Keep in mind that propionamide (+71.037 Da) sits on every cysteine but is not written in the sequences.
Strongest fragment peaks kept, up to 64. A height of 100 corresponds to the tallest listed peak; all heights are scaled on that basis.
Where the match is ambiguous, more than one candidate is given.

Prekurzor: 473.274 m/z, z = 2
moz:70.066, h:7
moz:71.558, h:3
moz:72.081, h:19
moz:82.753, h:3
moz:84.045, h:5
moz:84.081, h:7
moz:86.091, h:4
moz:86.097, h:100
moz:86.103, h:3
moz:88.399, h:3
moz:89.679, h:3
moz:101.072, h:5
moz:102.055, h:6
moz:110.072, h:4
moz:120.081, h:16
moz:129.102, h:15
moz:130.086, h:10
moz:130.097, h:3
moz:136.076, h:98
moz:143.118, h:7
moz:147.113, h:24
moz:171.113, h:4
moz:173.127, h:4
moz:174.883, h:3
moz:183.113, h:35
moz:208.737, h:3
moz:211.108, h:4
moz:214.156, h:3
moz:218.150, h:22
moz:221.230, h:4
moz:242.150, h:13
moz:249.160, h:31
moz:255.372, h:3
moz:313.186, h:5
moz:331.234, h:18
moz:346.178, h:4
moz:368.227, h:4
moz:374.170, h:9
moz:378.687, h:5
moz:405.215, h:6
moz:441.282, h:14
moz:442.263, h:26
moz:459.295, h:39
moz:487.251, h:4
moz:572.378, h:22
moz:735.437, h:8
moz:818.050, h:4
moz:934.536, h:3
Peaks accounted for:
72.081	imm V
84.045	a(1)
84.081	imm K-NH3
86.097	imm L/I
101.072	imm Q
129.102	y(1)-H2O
130.086	y(1)-NH3
136.076	imm Y
147.113	y(1)
183.113	a(2)
211.108	b(2)
214.156	int. IQ-CO
218.150	y(2)
242.150	int. IQ
313.186	int. QLA
331.234	y(3)
346.178	a(3)
368.227	y(6)^2
374.170	b(3)
405.215	int. YIQ
441.282	y(4)-H2O
442.263	y(4)-NH3
459.295	y(4)
487.251	b(4)
572.378	y(5)
735.437	y(6)
Peptide candidates:
1. (pyro)-QVYIQLAK (prob. 0.99)
Protein match: Transcription factor A, mitochondrial (TFAM, Q0II87)
Location: 198-205
Taxon: Bos taurus
Measured neutral mass: 944.533 Da
Residues the ladder does not order: Q1-V2

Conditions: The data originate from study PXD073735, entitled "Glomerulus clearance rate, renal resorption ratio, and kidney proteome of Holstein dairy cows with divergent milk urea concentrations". The biological material was derived from Bos taurus. Conditions of this sample: strain: German Holstein; material: kidney cortex and medulla; medium: total mixed ration, 15% crude protein. Proteins were digested with trypsin. MS instrument: Q Exactive HF.